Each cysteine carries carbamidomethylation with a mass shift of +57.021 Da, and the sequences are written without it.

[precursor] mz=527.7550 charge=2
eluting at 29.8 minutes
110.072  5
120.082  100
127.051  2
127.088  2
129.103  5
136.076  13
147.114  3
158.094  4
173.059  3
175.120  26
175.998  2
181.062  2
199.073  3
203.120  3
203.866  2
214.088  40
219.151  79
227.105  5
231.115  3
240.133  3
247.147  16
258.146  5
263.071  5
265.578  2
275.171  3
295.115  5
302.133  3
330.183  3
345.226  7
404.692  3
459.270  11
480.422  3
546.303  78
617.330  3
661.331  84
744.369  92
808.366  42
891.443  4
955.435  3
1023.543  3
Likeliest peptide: VFM[+15.9949]DSNGIR
Certainty: 99%
Runners-up: none found
Modified residues: oxidation on M3
Precursor error: +3.9 ppm
From protein: Tectonic-3 (TCTN3, Q6NUS6)
Protein positions: 150-158
Residues the ladder does not order: G7-I8
Ions assigned: imm. F at 120.082 | y1-17 at 158.094 | y1 at 175.120 | a2 at 219.151 | b2 at 247.147 | internal-M[+15.9949]D at 263.071 | internal-FM[+15.9949] at 295.115 | b3-64 at 330.183 | y3 at 345.226 | y4 at 459.270 | y5 at 546.303 | y6 at 661.331 | y7-64 at 744.369 | y7 at 808.366 | y8-64 at 891.443 | y8 at 955.435

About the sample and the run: Species sampled: Homo sapiens. Proteins were proteolysed with trypsin. Fragmentation | HCD.